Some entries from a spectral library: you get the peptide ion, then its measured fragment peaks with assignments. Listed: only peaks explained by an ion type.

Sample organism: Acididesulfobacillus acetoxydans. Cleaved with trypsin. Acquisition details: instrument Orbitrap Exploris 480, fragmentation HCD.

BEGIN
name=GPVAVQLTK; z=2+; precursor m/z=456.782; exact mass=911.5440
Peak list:
moz:101.0717; abundance:4.4; label:immonium Q
moz:127.0872; abundance:68.6; label:a2+
moz:129.1028; abundance:42.4; label:y1-H2O+
moz:130.0872; abundance:3.3; label:y1-NH3+
moz:143.1190; abundance:3.5; label:int VA-CO
moz:147.1133; abundance:7.0; label:y1+
moz:155.0822; abundance:86.7; label:b2+
moz:169.1347; abundance:9.3; label:int PV-CO
moz:171.1143; abundance:2.8; label:int VA
moz:197.1296; abundance:6.4; label:int PV
moz:226.1569; abundance:10.5; label:a3+
moz:228.1353; abundance:5.1; label:int VQ
moz:248.1623; abundance:11.0; label:y2+
moz:254.1510; abundance:18.5; label:b3+
moz:297.1941; abundance:7.9; label:a4+
moz:299.1730; abundance:13.7; label:int AVQ
moz:325.1894; abundance:8.3; label:b4+
moz:341.2216; abundance:2.8; label:int VQL
moz:361.2469; abundance:13.9; label:y3+
moz:396.2656; abundance:1.9; label:a5+
moz:398.2414; abundance:2.2; label:int VAVQ
moz:412.2593; abundance:7.2; label:int AVQL
moz:424.2594; abundance:3.3; label:b5+
moz:428.2707; abundance:16.4; label:y8++
moz:447.7800; abundance:2.5; label:p-H2O++
moz:448.2712; abundance:4.4; label:p-NH3++
moz:471.2965; abundance:2.9; label:y4-H2O+
moz:472.2796; abundance:6.8; label:y4-NH3+
moz:489.3055; abundance:14.8; label:y4+
moz:495.2957; abundance:2.2; label:int PVAVQ
moz:588.3753; abundance:33.3; label:y5+
moz:659.4114; abundance:100.0; label:y6+
moz:758.4813; abundance:56.6; label:y7+
END
Assignment confidence: 0.99